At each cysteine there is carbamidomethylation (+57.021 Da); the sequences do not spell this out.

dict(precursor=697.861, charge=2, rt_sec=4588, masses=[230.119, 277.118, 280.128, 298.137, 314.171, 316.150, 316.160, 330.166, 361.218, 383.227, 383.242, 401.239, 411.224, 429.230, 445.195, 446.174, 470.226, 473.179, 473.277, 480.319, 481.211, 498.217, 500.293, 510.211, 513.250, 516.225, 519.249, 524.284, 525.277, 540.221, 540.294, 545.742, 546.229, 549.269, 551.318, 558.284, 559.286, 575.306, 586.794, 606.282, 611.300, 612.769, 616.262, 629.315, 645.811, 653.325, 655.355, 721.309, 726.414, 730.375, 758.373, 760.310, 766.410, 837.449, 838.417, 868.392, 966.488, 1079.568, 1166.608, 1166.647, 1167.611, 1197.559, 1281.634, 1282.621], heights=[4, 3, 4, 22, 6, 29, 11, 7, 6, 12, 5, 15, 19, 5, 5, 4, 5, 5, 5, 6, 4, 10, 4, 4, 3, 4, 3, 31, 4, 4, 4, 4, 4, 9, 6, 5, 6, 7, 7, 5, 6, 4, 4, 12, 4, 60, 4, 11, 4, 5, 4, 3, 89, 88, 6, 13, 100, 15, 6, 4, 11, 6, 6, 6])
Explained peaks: {"b3-H2O": 298.137, "internal IEA": 314.171, "b3": 316.150, "internal SIE": 330.166, "y3": 361.218, "a4": 401.239, "b4-H2O": 411.224, "b4": 429.230, "internal DSIE": 445.195, "y4": 524.284, "y9 2+": 540.294, "b5": 558.284, "b6-H2O": 611.300, "b6": 629.315, "y5": 653.325, "y6": 766.410, "y7": 837.449, "y8": 966.488, "y9": 1079.568, "y10": 1166.608, "y11": 1281.634}
Best candidate: IDSIEALEYVSR
Confidence: 99%
Other candidates: none
Formula: C61H99N15O22
Theoretical neutral mass: 1393.7089 Da
Protein: Alcohol dehydrogenase (adh1, P00332)
Organism: Schizosaccharomyces pombe
Observed mass: 1393.707 Da
Order not fixed by the main ion series: V10-R12

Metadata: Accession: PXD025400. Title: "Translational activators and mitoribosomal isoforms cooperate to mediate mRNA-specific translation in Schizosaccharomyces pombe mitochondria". The material is from Schizosaccharomyces pombe 927. Experimental condition: material: mitochondria; extract: anti-cMyc immunoprecipitate. Proteolytic enzyme: trypsin. MS/MS acquired on timsTOF Pro.